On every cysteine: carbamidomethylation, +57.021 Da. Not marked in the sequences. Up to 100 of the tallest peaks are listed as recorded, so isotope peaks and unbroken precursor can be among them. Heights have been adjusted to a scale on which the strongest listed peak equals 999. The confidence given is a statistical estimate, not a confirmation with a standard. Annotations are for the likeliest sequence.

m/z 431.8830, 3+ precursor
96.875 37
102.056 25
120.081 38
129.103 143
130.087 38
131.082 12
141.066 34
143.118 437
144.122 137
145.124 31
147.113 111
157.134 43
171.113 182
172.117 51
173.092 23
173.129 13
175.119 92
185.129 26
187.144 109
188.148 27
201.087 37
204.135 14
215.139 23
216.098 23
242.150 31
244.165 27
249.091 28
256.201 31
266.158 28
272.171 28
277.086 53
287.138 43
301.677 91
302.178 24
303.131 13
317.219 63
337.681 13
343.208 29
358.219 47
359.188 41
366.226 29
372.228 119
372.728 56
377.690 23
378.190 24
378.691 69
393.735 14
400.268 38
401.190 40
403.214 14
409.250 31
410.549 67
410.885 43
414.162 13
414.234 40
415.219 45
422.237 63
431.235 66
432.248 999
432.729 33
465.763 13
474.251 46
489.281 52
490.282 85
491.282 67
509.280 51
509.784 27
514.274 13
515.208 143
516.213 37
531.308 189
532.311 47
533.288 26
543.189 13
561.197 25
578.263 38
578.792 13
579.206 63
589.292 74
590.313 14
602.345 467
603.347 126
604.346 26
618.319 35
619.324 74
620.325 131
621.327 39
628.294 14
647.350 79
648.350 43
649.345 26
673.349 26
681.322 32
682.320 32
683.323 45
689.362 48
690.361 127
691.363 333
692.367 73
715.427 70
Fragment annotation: y1+ 147.113 | y2+ 244.165 | y3+ 400.268 | y4+ 531.308 | y4++ 266.158 | y5+ 602.345 | y5++ 301.677 | y6+ 715.427 | y6++ 358.219 | y7++ 393.735 | y9++ 465.763 | y10++ 509.280 | b2+ 277.086 | b6+ 579.206 | y1-H2O+ 129.103 | y1-NH3+ 130.087 | y4-NH3+ 514.274 | b6-CH4SO+ 515.208 | b6-H2O+ 561.197 | b7-CH4SO+ 628.294 | a2+ 249.091 | precursor-CH4SO+++ 410.549 | int SGA 216.098 | int GAI 242.150 | int SSGA 303.131 | int AMR 359.188 | immonium E 102.056 | y5++ iso1 302.178 | precursor-CH4SO+++ iso1 410.885 | y10++ iso1 509.784 | b6-CH4SO+ iso1 516.213 | y4+ iso1 532.311 | y5+ iso1 603.347 | y5+ iso2 604.346
Best match: M(ox)ESSGAIAMRPK - confident, 99%
Modified residues: oxidation on M1
Chemical formula: C52H92N16O18S2
Calculated mass: 1292.6217 Da
Mass error: +4.2 ppm
Share of listed intensity explained: 31%
Bond coverage: 9 of 11
Measured neutral mass: 1292.627 Da
Order not fixed by the main ion series: M1-E2, S4-G5

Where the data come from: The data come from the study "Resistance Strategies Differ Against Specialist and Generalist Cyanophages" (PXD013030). Conditions of this sample: organism: Synechococcus; treatment: cyanophage infection. The protease here was trypsin. Instrument and fragmentation method: Q Exactive, HCD.